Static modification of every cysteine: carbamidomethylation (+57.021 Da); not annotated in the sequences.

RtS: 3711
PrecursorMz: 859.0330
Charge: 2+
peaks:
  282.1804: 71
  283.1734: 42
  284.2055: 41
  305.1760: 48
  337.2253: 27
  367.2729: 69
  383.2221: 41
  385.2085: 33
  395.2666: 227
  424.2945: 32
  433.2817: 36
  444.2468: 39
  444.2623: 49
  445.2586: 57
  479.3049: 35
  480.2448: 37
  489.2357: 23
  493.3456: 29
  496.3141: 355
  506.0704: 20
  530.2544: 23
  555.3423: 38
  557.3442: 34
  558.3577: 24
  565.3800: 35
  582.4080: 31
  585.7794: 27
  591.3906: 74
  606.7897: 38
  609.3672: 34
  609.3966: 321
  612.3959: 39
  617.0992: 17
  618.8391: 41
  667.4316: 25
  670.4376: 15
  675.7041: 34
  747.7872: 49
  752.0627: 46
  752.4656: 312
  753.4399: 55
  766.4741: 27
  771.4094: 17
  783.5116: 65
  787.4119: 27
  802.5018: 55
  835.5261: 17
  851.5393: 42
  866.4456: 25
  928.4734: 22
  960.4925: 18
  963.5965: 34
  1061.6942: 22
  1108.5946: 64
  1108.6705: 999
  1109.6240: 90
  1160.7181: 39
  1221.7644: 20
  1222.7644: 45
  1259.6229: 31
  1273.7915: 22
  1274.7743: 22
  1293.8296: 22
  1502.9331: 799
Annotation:
* 444.2623 = y4
* 557.3442 = y5
* 670.4376 = y6
* 783.5116 = y7
* 1108.6705 = y10
* 1221.7644 = y11
* 1502.9331 = y14
* 802.5018 = y15++
* 496.3141 = b5
* 609.3966 = b6
* 1160.7181 = b11
* 1273.7915 = b12
* 766.4741 = y7-NH3
* 433.2817 = y8-NH3++
* 1274.7743 = y12-H2O
* 591.3906 = b6-H2O
* 282.1804 = PLA internal
* 395.2666 = PLAI internal
Peptide matches: {"ITPLAIPEVLLITPAR": 0.99}
PTMs: none
Matched intensity: 63%
Protein: dTDP-4-dehydrorhamnose 3,5-epimerase (CCNA_03748, A0A0H3CD10)
Location: 3-18
Order not fixed by the main ion series: P3-A5, P7-V9, T13-R16

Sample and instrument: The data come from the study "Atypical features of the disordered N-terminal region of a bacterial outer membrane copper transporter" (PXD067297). organism=Caulobacter vibrioides NA1000. Sample details: strain: NA1000; medium: PYE. Proteolysis: trypsin. The instrument in this experiment was timsTOF Pro.